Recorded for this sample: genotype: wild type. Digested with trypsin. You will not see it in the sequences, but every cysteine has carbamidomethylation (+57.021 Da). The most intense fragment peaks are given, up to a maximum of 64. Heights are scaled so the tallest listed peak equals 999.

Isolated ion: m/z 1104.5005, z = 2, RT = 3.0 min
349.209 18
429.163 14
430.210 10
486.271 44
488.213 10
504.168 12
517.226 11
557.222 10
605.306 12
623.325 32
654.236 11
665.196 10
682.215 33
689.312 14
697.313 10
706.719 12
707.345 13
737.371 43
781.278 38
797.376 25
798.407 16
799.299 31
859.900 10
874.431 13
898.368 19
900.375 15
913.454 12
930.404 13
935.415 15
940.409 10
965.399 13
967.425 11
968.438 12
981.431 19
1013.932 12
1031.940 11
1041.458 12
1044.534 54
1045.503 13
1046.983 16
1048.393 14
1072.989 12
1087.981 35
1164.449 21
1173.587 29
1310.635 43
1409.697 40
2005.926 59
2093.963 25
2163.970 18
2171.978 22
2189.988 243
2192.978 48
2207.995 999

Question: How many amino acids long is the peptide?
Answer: Residues: 19.

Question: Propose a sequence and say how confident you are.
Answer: N[Deamidated]SYSCSVVHEGLHNHHTTK
Conf.: near certain

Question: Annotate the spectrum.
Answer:
mz,ion
349.209,y3
486.271,y4
605.306,y5-18
623.325,y5
682.215,b6-18
737.371,y6
781.278,b7-18
798.407,y14(2+)
799.299,b7
874.431,y7
898.368,b8
930.404,b16(2+)
1044.534,y9
1046.983,y18(2+)
1164.449,b10
1173.587,y10
1310.635,y11
1409.697,y12
2005.926,y17
2207.995,parent

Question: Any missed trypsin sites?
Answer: None were missed.

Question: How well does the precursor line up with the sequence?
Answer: Calculated m/z 1104.4980 implies an error of +2.3 ppm.